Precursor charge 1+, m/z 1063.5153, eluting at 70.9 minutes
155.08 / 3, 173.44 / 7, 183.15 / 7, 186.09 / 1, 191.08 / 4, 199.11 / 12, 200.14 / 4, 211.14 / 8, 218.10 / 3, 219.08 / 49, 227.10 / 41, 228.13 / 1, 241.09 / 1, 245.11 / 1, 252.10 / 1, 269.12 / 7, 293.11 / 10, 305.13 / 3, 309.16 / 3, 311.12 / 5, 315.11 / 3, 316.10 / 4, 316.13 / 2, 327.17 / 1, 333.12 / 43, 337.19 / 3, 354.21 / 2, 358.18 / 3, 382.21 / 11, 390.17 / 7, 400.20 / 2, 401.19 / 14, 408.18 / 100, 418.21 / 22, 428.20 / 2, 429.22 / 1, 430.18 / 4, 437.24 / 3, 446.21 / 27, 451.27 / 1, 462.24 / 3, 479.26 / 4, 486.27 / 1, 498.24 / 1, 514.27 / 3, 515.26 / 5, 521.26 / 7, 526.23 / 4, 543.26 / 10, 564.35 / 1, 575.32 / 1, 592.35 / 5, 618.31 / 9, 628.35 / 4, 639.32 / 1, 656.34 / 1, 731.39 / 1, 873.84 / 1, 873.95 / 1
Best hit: M[+15.9949]ANIPLPEY
P(correct): 99%
PTMs: oxidation on M1; Molecular formula: C48H74N10O15S; Monoisotopic mass: 1062.5056 Da; Mass error: +2.3 ppm; Share of listed intensity explained: 86%; Cleavages seen: 6 of 8; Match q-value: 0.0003; Organism: Homo sapiens
What each peak is:
408.18,y(3)
219.08,b(2)
333.12,b(3)
227.10,internal PE
446.21,b(4)
418.21,a(4)
199.11,internal PE-CO
382.21,b(4)-CH4SO
543.26,b(5)
293.11,y(2)-H2O
618.31,y(5)
211.14,internal IP
269.12,b(3)-CH4SO
521.26,y(4)
390.17,y(3)-H2O
183.15,internal IP-CO
592.35,b(6)-CH4SO
311.12,y(2)
515.26,a(5)
526.23,b(5)-NH3
479.26,b(5)-CH4SO
191.08,a(2)
200.14,internal NI-CO
628.35,a(6)
437.24,internal PLPE
155.08,b(2)-CH4SO
305.13,a(3)
428.20,b(4)-H2O
228.13,internal NI
656.34,b(6)
639.32,b(6)-NH3
186.09,internal AN
731.39,y(6)

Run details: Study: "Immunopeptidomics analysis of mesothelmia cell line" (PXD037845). Sample origin: Homo sapiens. The peptides were measured without protease digestion. The instrument was Orbitrap Fusion.